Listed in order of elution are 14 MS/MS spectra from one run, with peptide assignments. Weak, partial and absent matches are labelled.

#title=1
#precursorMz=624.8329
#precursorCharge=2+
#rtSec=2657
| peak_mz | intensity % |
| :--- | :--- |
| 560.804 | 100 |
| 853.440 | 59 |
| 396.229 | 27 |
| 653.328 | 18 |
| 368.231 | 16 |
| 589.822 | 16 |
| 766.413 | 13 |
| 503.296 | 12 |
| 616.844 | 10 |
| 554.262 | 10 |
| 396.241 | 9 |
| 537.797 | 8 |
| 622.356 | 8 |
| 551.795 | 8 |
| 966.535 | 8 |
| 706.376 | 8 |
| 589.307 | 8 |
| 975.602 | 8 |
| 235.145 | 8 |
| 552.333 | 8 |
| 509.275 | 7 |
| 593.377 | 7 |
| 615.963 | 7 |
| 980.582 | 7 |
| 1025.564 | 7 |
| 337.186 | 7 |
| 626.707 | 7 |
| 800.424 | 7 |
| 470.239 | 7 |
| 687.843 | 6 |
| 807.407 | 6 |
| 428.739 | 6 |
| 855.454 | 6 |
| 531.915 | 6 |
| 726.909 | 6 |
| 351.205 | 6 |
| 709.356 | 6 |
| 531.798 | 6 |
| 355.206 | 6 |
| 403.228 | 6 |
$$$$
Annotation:
560.804 y_10 2+
853.440 y_7
396.229 b_5
653.328 y_5
368.231 a_5
766.413 y_6
554.262 y_4
551.795 y_10-H2O 2+
966.535 y_8
589.307 y_11 2+
Match: AGPGLSIVS(fo)YTR, 0.55 / AGPGLSIVSYT(fo)R, 0.30
The site of the modification is ambiguous.

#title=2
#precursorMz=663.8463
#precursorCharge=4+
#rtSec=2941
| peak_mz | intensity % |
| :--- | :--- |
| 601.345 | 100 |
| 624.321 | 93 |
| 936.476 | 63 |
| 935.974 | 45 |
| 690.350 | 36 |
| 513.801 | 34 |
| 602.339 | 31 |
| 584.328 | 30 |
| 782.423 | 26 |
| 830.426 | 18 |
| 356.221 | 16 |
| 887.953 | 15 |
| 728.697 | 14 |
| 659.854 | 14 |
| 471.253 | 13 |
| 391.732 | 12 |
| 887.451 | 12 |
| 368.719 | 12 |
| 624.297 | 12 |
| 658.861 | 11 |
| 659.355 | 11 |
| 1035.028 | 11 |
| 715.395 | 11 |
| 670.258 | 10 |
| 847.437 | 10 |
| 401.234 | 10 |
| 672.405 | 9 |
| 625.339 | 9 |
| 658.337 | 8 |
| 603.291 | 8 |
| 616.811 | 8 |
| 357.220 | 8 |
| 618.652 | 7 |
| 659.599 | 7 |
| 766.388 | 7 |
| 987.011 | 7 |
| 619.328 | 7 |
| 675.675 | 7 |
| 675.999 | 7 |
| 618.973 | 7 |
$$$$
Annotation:
601.345 y_10 2+
624.321 y_16 3+
936.476 y_16 2+ isotope
935.974 y_16 2+
690.350 y_18 3+
584.328 b_5
782.423 b_7
830.426 y_14 2+
356.221 b_3
887.953 y_15 2+ isotope
728.697 y_19 3+
659.854 precursor-NH3 4+ isotope
887.451 y_15 2+
658.861 y_11 2+
659.355 precursor-H2O 4+
1035.028 y_18 2+
715.395 y_12 2+
401.234 y_10 3+
659.599 precursor-NH3 4+
766.388 y_20 3+
Match: LLELDPTPNDDLDPGTRK(cam)PVSFR, 0.35

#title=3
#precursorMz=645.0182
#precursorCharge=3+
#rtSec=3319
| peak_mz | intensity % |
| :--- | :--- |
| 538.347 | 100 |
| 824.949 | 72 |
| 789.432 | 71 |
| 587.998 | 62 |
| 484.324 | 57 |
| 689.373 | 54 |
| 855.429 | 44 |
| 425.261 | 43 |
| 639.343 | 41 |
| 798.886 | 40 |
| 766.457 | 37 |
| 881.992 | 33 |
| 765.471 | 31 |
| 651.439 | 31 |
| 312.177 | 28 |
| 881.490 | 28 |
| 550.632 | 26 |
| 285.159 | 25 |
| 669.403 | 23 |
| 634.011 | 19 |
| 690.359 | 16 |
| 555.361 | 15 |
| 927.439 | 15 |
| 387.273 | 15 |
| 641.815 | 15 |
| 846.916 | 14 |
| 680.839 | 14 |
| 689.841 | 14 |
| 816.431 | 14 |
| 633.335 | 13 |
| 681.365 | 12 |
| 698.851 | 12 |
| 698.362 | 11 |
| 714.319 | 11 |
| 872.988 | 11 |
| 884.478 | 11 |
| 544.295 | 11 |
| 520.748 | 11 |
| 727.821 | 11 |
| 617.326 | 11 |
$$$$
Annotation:
538.347 y_4
824.949 y_14 2+
789.432 y_13 2+
587.998 y_15 3+
689.373 y_11 2+
425.261 y_3
639.343 precursor-NH3 3+
766.457 y_6
881.992 y_15 2+ isotope
651.439 y_5
312.177 y_2
881.490 y_15 2+
285.159 b_3
641.815 b_12 2+
689.841 b_13-NH3 2+
816.431 y_14-NH3 2+
698.362 b_13 2+
872.988 y_15-NH3 2+
Match: GNLASIHNFNVN(deam)LIIHR, 0.65 / GNLASIHN(deam)FNVNLIIHR, 0.25 / GNLASIHNFN(deam)VNLIIHR, 0.10
The site of the modification is ambiguous.

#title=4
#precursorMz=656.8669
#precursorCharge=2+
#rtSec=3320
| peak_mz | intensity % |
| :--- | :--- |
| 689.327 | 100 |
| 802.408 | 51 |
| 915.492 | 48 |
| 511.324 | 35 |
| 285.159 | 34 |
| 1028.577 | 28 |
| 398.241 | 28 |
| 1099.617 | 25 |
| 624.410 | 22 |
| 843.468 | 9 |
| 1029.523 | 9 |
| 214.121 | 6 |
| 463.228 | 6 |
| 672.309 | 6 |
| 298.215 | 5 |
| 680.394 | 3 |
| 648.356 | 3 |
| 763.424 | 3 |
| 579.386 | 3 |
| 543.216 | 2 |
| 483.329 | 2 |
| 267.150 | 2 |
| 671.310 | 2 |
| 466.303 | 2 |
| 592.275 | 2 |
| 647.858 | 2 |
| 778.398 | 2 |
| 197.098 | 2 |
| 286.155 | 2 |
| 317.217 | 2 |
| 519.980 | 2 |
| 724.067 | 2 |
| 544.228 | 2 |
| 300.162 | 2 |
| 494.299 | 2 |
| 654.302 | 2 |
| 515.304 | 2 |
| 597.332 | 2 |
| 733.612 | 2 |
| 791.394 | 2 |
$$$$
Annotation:
689.327 y_5
802.408 y_6
915.492 y_7
511.324 b_5
285.159 b_3
1028.577 y_8
398.241 b_4
1099.617 y_9
624.410 b_6
214.121 b_2
463.228 y_3
672.309 y_5-NH3
298.215 AIL internal
648.356 precursor-NH3 2+
483.329 a_5
267.150 b_3-H2O
671.310 y_5-H2O
592.275 y_4
647.858 precursor-H2O 2+
494.299 b_5-NH3
Match: NVAILIPENW(ox)K, 0.75

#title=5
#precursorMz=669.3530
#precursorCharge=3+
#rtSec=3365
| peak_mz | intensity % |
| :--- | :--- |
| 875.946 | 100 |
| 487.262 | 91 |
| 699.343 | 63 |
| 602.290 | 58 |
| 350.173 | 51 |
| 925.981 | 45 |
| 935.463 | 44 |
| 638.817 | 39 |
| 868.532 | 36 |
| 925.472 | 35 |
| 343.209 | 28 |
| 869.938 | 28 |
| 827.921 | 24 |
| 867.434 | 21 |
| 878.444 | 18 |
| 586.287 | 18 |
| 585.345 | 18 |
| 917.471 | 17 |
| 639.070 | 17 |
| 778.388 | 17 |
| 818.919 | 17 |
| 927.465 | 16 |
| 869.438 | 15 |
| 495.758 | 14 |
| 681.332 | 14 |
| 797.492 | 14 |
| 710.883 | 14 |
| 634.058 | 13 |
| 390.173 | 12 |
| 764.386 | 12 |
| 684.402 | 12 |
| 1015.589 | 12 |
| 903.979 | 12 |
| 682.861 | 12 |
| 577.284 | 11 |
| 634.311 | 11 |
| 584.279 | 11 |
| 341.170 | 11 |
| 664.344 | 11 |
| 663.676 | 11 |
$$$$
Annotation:
875.946 y_14 2+
925.981 y_15 2+ isotope
868.532 y_7
925.472 y_15 2+
867.434 y_14-NH3 2+
586.287 b_5
585.345 y_4
818.919 y_13 2+
797.492 y_6
710.883 y_11 2+
684.402 y_5
1015.589 y_8
663.676 precursor-NH3 3+
Match: (cam)-VVNTDYNQFAIVYFKK, 0.85

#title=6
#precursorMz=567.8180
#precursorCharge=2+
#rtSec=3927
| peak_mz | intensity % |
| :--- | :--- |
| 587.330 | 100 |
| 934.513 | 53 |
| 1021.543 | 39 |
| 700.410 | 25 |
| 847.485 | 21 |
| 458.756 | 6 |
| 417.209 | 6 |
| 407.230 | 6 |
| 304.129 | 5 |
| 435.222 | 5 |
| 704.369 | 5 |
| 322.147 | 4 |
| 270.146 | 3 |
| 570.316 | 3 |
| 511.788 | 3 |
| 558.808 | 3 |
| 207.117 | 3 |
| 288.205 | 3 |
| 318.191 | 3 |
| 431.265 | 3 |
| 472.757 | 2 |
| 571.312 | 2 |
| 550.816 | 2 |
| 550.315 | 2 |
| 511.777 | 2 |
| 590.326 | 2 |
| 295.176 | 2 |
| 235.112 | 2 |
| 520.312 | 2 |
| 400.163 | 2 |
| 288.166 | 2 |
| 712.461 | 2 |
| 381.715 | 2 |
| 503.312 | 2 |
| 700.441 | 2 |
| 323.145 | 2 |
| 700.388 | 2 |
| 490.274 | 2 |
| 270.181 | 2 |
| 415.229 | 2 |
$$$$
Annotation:
587.330 y_4
934.513 y_7
1021.543 y_8
700.410 y_5
847.485 y_6
458.756 y_7-H2O 2+
417.209 b_4-H2O
407.230 a_4
435.222 b_4
270.146 b_3-H2O
558.808 precursor-H2O 2+
288.205 y_2
490.274 y_3
Match: ISSFLPW(ox)IR, 0.75

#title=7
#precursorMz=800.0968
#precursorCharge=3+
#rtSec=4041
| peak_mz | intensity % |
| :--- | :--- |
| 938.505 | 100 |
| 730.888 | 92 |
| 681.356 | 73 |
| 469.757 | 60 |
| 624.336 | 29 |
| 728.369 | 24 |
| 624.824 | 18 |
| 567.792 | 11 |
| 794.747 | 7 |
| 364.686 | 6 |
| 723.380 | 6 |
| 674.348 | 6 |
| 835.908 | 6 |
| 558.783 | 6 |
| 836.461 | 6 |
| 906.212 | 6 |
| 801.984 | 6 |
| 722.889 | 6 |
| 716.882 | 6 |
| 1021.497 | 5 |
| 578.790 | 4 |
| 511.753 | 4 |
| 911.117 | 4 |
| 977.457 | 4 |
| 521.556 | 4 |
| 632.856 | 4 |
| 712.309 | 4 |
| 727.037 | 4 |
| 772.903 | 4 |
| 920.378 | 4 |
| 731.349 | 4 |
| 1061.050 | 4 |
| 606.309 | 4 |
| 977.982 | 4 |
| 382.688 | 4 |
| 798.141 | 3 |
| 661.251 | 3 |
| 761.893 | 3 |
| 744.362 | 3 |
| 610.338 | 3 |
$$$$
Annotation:
938.505 y_8
730.888 b_13 2+
681.356 b_12 2+
469.757 y_8 2+
624.336 b_11 2+
728.369 y_6
567.792 b_10 2+
364.686 y_6 2+
558.783 b_10-H2O 2+
1021.497 b_9
632.856 y_11 2+
Match: SLSSDRDFILLNVPIPQEQAR, 0.90

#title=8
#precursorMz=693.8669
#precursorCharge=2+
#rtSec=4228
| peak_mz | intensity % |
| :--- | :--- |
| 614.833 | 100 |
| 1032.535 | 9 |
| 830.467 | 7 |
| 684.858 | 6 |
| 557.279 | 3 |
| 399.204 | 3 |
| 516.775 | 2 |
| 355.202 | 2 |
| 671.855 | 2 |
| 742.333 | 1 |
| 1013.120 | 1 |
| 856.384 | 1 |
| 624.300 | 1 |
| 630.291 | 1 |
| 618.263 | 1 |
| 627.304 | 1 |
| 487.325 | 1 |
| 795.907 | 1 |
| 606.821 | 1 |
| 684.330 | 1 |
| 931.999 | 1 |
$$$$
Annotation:
614.833 y_10 2+
1032.535 y_8
830.467 y_7
684.858 precursor-H2O 2+
557.279 b_5
399.204 PVW(ox) internal
516.775 y_8 2+
355.202 b_4
487.325 y_4
Match: GTPVW(ox)DLDNILK, 0.40

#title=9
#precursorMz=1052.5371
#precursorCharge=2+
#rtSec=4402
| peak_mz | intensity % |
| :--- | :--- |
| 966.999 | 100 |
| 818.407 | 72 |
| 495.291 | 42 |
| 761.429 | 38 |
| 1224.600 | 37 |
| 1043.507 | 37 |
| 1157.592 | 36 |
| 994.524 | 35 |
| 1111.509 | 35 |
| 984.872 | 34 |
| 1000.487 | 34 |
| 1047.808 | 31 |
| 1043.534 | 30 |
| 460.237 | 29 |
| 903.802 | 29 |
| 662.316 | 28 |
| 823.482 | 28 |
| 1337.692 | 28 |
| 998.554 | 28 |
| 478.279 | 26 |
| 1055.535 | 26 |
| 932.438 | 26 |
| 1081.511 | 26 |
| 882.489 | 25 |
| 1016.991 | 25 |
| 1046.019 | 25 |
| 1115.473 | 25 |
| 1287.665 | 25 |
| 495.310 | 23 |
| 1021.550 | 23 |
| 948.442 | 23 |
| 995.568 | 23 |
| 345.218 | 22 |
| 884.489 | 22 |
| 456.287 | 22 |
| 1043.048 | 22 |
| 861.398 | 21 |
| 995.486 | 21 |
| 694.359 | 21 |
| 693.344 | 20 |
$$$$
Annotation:
1043.534 precursor-NH3 2+
460.237 y_4
1287.665 b_12
345.218 y_3
1043.048 precursor-H2O 2+
Match: GN(deam)PLLSEGLLYEGIWDTPK as its M+1 isotope, 0.20 / FSSAGDFLVAGVGQEHRLGR as its M+1 isotope, 0.10 / GNPLLSEGLLYEGIWDTPK as its M+2 isotope, 0.10

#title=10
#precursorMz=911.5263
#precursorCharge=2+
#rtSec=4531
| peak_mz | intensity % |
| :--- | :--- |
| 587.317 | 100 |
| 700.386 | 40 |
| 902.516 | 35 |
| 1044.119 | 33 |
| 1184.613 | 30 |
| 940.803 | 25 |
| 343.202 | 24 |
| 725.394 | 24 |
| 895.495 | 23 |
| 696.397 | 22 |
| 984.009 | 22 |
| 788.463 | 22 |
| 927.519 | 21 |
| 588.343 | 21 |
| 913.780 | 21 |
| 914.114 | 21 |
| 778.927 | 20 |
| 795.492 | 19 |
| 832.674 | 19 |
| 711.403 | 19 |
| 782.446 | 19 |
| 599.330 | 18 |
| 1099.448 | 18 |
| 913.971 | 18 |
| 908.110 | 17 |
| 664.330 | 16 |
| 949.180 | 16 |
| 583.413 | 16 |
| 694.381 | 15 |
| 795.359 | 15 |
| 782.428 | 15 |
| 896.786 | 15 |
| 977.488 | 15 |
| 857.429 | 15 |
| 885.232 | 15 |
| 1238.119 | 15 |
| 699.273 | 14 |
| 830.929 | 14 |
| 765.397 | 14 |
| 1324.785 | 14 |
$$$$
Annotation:
587.317 y_5
700.386 y_6
902.516 precursor-H2O 2+
343.202 a_3
788.463 b_14 2+
927.519 y_8
711.403 b_6
782.446 b_7
694.381 b_6-NH3
Match: QLEQVIAINLLPSRDI, 0.55

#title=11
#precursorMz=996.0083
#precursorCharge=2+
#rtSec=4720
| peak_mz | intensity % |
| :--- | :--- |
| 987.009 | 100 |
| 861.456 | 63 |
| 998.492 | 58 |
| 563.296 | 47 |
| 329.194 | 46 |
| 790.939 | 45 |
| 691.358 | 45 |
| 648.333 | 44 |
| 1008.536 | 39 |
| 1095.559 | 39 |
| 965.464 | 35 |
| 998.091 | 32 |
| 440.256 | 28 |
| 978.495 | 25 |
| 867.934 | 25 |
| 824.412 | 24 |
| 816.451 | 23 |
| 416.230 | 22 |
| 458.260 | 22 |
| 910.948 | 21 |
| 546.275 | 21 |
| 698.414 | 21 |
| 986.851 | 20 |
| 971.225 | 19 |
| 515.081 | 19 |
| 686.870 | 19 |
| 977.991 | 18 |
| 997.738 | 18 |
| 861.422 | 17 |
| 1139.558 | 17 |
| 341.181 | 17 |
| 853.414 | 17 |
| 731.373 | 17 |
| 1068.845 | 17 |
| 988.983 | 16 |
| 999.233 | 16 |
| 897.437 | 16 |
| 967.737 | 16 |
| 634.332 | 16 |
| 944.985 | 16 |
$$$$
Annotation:
987.009 precursor-H2O 2+
861.456 y_9
563.296 y_5
329.194 y_3
691.358 y_7
648.333 b_6
1008.536 y_10
1095.559 y_11
965.464 b_9-H2O
440.256 b_5-H2O
416.230 y_4
458.260 b_5
910.948 y_17 2+
546.275 y_5-NH3
731.373 b_7-H2O
634.332 y_6
Match: VASSLW(kyn)TFSFGLGAFSGPR, 0.90

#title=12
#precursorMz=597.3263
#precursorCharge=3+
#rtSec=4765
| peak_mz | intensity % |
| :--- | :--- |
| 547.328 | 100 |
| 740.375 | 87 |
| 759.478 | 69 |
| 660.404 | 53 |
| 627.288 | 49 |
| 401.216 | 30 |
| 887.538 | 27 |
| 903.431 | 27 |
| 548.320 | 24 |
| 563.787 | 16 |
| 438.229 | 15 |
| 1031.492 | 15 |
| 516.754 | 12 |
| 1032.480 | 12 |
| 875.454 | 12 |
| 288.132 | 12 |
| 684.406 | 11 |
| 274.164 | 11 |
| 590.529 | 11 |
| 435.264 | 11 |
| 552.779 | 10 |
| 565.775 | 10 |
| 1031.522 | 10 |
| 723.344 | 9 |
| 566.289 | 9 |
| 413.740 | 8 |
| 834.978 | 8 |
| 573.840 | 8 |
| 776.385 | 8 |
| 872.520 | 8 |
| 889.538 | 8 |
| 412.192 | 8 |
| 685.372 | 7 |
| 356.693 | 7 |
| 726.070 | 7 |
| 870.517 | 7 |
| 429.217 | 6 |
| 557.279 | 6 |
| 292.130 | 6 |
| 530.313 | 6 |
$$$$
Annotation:
547.328 y_4
740.375 b_6
759.478 y_6
660.404 y_5
627.288 b_5
401.216 LPW(kyn) internal
887.538 y_7
903.431 b_7
1031.492 b_8
288.132 PW(kyn) internal
274.164 y_4 2+
565.775 b_9 2+
723.344 b_6-NH3
573.840 y_9-NH3 2+
870.517 y_7-NH3
557.279 b_9-NH3 2+
292.130 YQ internal
Match: DFHINLYQVLPW(kyn)LK, 0.40

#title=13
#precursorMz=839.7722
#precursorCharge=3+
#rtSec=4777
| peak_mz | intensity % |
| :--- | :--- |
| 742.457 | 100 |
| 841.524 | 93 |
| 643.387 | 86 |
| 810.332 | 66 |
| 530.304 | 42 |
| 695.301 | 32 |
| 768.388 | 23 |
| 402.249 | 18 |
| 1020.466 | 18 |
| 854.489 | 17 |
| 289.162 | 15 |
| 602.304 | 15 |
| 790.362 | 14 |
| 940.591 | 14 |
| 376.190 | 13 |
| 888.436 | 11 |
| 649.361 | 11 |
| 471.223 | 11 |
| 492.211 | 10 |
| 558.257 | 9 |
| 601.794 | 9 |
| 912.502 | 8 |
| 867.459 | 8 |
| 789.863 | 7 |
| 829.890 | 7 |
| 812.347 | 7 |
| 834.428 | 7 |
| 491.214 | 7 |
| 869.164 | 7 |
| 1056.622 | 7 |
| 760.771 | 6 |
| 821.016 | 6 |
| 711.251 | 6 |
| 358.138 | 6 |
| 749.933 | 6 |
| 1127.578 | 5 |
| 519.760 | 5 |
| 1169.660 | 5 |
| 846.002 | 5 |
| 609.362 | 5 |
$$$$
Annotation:
742.457 y_6
841.524 y_7
643.387 y_5
810.332 b_7
530.304 y_4
695.301 b_6
402.249 y_3
1020.466 b_9
854.489 y_15 2+
289.162 y_2
940.591 y_8
376.190 b_3
649.361 y_11 2+
491.214 b_4
358.138 QND internal
1127.578 y_20-NH3 2+
1169.660 y_10
Match: VFEN(deam)GFDPLSLQNDVVVLQLNR, 0.98

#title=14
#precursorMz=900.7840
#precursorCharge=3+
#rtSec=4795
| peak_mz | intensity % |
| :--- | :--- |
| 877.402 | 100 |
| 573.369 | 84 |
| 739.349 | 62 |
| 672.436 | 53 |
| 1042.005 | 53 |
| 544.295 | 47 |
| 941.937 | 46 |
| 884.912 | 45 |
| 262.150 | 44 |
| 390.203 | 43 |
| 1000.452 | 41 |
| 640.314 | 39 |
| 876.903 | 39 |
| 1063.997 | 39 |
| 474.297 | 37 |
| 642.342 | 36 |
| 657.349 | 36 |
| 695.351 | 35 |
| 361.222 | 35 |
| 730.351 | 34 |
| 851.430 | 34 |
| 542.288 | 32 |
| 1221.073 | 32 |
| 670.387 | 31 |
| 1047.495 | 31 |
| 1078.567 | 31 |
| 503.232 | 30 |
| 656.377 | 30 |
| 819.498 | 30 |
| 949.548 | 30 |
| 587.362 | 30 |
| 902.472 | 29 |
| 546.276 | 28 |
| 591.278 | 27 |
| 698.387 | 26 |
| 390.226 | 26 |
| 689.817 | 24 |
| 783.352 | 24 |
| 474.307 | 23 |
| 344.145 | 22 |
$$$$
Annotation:
573.369 y_5
672.436 y_6
1042.005 y_19 2+
262.150 y_2
390.203 b_3
876.903 b_16 2+
361.222 y_3
1047.495 b_9
819.498 y_7
474.307 y_4
344.145 DLD internal
Match: IFQ(deam)DLDADKDGAVSFEEFVVLVSR, 0.75 / IFQDLDADKDGAVSFEEFVVLVSR as its M+1 isotope, 0.05
Deamidation and a 13C precursor both add about 1 Da.

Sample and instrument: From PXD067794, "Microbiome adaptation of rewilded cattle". Sample: Bos taurus. Recorded for this sample: material: feces; setting: rewilded free-ranging herd, forest and coastal foraging; extract: microbial cell protein, in-gel tryptic digest. The protein sample was treated with trypsin for digestion. Instrument of acquisition: timsTOF Pro.